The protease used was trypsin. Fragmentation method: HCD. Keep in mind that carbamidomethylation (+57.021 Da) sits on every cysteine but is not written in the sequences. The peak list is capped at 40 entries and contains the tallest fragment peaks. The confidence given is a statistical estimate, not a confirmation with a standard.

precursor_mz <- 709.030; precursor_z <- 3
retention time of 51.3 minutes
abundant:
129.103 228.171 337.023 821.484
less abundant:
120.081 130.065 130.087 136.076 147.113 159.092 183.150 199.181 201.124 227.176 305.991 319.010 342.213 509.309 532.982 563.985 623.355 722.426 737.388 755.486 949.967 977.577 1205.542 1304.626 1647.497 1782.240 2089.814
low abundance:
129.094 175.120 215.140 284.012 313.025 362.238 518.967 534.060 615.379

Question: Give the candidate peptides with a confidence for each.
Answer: VKNEGDDFGWGVVVNFSKK
Confidence: 99%

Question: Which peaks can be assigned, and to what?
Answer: 120.081 [F immonium], 129.103 [y_1-H2O], 130.087 [y_1-NH3], 147.113 [y_1], 159.092 [W immonium], 228.171 [b_2], 342.213 [b_3], 362.238 [y_3], 509.309 [y_4], 623.355 [y_5], 722.426 [y_6], 821.484 [y_7], 977.577 [y_9], 1205.542 [b_11]